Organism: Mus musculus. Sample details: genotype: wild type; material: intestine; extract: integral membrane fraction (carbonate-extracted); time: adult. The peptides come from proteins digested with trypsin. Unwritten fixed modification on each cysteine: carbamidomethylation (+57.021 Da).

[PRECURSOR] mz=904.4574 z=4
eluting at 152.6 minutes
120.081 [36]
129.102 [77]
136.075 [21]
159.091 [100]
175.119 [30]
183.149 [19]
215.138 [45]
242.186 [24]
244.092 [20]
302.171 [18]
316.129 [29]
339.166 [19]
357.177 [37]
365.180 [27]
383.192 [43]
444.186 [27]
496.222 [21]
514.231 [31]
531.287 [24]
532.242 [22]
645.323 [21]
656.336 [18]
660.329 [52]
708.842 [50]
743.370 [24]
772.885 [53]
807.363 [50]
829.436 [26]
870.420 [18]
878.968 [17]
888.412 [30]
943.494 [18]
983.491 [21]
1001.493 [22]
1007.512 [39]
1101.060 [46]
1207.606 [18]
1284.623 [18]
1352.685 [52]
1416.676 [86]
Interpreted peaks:
mz,ion
175.119,y1 +R
531.287,y4 +ENI
660.329,y5 +E
807.363,y6 +M(ox)
1416.676,y12
708.842,y12++
772.885,y13++ +K
829.436,y14++ +L
878.968,y15++ +V
1007.512,y17++ +EQ
1207.606,y20++ +TLW
532.242,b5
645.323,b6 +I
888.412,b8 +DQ
1001.493,b9 +I
743.370,y6-CH4SO
1352.685,y12-CH4SO
383.192,b4-H2O
514.231,b5-H2O
983.491,b9-H2O
1284.623,b12-H2O
215.138,a2
242.186,internal LK
244.092,internal DQ
316.129,internal WE
357.177,internal IDQ
444.186,internal WEQ
159.091,imm W
Interpretation: EIGTMIDQIAETLWEQVLKPLGDNLM(ox)EENIR [fairly confident]
Modifications: oxidation on M26; Bond coverage: 14 of 30; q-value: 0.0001; Source protein: Atlastin-2 (Atl2, Q6PA06); Protein positions: 529-559; Protein's organism: Mus musculus; Precursor neutral mass: 3613.800 Da